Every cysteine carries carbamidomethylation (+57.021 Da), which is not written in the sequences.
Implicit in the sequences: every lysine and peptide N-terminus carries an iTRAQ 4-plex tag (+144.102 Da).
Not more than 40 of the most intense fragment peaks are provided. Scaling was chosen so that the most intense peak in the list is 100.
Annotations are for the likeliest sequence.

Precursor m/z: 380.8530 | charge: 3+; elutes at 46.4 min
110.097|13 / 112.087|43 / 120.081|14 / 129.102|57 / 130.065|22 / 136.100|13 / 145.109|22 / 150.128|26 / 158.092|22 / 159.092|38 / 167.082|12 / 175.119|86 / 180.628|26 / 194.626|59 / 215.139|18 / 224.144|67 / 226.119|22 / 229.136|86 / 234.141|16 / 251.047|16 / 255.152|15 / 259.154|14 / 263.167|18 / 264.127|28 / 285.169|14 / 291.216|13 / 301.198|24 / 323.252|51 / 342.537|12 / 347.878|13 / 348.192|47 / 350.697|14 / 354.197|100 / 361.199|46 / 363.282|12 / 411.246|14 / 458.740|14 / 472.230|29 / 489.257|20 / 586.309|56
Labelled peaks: 175.119 (y1 +R); 361.199 (y2 +W); 489.257 (y3 +Q); 586.309 (y4 +P); 194.626 (b2(2+) +SR); 158.092 (y1-NH3); 472.230 (y3-NH3); 229.136 (b3-H3PO4(2+)); 348.192 (precursor-H3PO4(3+)); 112.087 (immonium R-NH3); 159.092 (immonium W); 145.109 (whole tag)
Putative IDs: {"SRS(+79.97)PQWR": "firm"}
PTMs: phosphorylation on S3 | Elemental formula: C43[13C]3H74N16[15N]O15P | Mass error: +1.1 ppm | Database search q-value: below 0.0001 | Protein match: Serine/arginine repetitive matrix protein 2 (Srrm2, Q8BTI8) | Position in protein: 505-511 | Measured neutral mass: 1139.537 Da

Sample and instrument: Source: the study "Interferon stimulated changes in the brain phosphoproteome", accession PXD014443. Taxon: Mus musculus. The sample: material: primary astrocytes; extract: singly phosphorylated peptides; fraction: 2. Digestion protease: trypsin. The instrument in this experiment was Q Exactive.